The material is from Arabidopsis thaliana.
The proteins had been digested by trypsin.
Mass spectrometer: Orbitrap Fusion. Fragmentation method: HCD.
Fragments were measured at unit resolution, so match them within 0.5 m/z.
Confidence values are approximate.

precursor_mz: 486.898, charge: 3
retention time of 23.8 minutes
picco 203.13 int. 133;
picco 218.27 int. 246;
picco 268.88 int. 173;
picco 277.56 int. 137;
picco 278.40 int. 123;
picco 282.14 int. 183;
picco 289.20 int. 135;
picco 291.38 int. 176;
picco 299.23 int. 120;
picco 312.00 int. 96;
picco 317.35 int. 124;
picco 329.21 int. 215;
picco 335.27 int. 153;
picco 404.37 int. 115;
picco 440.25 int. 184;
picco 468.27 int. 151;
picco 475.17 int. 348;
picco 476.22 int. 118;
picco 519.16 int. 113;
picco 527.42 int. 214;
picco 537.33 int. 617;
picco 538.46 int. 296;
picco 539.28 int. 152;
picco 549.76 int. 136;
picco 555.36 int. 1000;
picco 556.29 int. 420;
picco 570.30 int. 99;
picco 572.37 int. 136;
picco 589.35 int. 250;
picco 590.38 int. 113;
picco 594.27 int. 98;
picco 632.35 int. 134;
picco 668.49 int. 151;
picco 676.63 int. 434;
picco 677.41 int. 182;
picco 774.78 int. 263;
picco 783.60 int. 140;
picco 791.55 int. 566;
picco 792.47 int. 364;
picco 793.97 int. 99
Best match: GHSADSLDSNASVAK (99%)
Modified residues: none; Formula: C58H95N19O25; Matched intensity: 63%; Bonds covered: 10 of 14; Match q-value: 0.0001; Stretches of unproven order: G1-S3, A4-D5, A14-K15
Interpreted peaks: b6 555.36, b6-H2O 537.33, y8 791.55, y7 676.63, b6 isotope 556.29, y8 isotope 792.47, y5 475.17, b6-H2O isotope 538.46, y6 589.35, y2 218.27, b3 282.14, b7 668.49, b5 468.27, b8 783.60, y3 317.35, y5 isotope 476.22, y4 404.37, y6 isotope 590.38